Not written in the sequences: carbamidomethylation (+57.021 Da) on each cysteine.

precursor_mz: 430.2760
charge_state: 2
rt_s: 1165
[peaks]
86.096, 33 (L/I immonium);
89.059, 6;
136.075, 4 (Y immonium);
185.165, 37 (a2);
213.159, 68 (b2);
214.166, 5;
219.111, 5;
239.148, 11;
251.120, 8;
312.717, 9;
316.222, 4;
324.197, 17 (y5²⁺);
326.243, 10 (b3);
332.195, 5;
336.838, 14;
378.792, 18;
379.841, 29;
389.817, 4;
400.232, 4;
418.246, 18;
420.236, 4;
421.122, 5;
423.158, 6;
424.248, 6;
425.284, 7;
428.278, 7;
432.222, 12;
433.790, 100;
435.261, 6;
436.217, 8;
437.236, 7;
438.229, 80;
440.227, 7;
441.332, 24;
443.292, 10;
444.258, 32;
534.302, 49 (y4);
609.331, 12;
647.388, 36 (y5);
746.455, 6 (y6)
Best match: LVLPYVR (prob. 85%)
Modified residues: none
Elemental formula: C42H70N10O9
Calculated mass: 858.5327 Da
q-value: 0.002
Order not fixed by the main ion series: P4-R7

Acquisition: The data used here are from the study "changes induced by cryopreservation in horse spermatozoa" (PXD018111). Sample origin: Equus caballus. The study examines how cryopreservation changes the proteome of stallion spermatozoa. It uses a split-sample design: each ejaculate was divided into a fresh aliquot and a frozen-thawed aliquot. Samples were pooled per stallion before LC-MS/MS proteomics. Sample conditions: material: spermatozoa; method: UHPLC-Q-TOF MS/MS, positive mode. The proteins underwent trypsin digestion. The method of fragmentation was CID.